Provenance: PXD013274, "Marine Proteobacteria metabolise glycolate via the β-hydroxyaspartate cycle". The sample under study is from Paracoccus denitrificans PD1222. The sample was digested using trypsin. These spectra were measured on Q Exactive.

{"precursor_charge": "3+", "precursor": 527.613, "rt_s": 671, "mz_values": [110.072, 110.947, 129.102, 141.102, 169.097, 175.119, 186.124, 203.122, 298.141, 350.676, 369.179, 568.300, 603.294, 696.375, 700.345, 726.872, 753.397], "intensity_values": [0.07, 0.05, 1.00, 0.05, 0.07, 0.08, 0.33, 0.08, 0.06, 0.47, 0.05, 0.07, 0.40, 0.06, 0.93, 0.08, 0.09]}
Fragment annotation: 141.102: int PA-CO | 169.097: int PA | 175.119: y1 | 186.124: int GK | 298.141: int PAE | 350.676: y6²⁺ | 369.179: int PAEA | 568.300: b6 | 603.294: y5 | 696.375: b7 | 700.345: y6 | 726.872: y14²⁺ | 753.397: b8
Best hit: KPAEAAQGKPPMAER
Confidence in the match: 99%
Could also be: none
Modified residues: none
Monoisotopic mass: 1579.8141 Da
Backbone bonds with an ion: 7 of 14
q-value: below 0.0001
Protein: Capsule polysaccharide export protein-like protein (Pden_1234, A1B1E5)
Protein's organism: Paracoccus denitrificans
Observed mass: 1579.817 Da